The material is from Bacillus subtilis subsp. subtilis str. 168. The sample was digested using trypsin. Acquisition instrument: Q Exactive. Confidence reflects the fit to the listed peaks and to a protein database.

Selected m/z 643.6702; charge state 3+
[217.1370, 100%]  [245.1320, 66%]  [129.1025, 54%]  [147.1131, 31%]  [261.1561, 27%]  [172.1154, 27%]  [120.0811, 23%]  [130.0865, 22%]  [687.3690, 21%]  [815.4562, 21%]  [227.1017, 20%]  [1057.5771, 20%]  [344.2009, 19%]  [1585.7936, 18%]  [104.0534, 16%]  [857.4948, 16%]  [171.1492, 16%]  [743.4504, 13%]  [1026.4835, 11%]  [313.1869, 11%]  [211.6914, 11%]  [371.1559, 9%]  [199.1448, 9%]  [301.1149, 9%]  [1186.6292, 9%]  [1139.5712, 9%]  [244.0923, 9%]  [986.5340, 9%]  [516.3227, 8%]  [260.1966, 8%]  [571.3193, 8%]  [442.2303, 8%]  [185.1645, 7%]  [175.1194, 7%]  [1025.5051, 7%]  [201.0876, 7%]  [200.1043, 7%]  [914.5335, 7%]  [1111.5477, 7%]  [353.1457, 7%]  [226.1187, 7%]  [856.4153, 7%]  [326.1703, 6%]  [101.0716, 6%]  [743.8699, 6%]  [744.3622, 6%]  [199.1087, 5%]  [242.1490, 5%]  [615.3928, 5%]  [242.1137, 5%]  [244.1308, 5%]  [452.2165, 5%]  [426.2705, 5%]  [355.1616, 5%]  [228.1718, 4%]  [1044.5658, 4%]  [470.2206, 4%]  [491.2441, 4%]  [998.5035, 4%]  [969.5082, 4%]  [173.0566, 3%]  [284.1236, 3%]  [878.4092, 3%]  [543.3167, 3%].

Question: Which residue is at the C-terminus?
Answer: Lysine, written K.

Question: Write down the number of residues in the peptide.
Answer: It contains 18 residues.

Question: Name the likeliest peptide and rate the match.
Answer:
1. MLVVGDQEAENGAVNVRK	90%

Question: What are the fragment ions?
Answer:
147.1131 → y1+
516.3227 → y4+
615.3928 → y5+
743.4504 → y7+
857.4948 → y8+
986.5340 → y9+
1057.5771 → y10+
1186.6292 → y11+
743.8699 → y14++
1585.7936 → y15+
245.1320 → b2+
344.2009 → b3+
129.1025 → y1-H2O+
130.0865 → y1-NH3+
969.5082 → y9-NH3+
217.1370 → a2+
171.1492 → int(VV-CO)
173.0566 → int(GD)
199.1448 → int(VV)
201.0876 → int(EA)
244.0923 → int(DQ)
301.1149 → int(GDQ)
313.1869 → int(VNV)
101.0716 → imm Q
104.0534 → imm M

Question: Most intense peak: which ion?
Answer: m/z 217.1370 is a2+: the first 2 residues (ML), charge 1+, minus CO.

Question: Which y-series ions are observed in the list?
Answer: y1, y4, y5, y7, y8, y9, y10, y11, y14 and y15.

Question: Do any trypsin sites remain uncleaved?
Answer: 1 (after R17).